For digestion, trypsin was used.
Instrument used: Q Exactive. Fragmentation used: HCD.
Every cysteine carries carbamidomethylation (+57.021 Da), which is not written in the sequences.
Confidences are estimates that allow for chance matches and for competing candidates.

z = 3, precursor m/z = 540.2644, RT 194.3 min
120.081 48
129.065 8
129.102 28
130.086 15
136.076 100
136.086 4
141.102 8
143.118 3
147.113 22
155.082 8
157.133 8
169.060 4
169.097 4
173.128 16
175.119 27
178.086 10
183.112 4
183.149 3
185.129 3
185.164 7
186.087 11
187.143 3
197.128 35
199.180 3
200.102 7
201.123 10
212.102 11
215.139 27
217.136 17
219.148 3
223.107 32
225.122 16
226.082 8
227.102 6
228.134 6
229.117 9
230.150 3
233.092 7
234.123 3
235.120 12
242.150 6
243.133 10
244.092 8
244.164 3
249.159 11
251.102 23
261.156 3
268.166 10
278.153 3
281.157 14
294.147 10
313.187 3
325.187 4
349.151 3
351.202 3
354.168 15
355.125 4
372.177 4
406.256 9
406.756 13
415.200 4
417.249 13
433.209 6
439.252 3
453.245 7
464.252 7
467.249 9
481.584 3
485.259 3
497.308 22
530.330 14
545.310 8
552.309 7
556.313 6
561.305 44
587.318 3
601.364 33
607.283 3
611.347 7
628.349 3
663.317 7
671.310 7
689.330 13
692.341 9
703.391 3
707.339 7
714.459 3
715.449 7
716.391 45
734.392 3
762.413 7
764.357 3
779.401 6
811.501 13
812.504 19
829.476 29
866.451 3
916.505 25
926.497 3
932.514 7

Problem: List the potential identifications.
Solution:
#1 EIEIAQNEMPGLM(+15.99)K - 99%

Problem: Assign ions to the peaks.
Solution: 129.102 y1-H2O, 130.086 y1-NH3, 147.113 y1, 215.139 a2, 225.122 b2-H2O, 230.150 y2-CH4SO, 243.133 b2, 249.159 y5-CH4SO++, 281.157 y5++, 294.147 y2, 354.168 b3-H2O, 372.177 b3, 464.252 y4, 467.249 b4-H2O, 485.259 b4, 497.308 y5-CH4SO, 561.305 y5, 628.349 y6-CH4SO, 692.341 y6

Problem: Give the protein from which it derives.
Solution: Adenosylhomocysteinase (TRIADDRAFT_63278, B3RVD8, Trichoplax adhaerens), residues 21 to 34.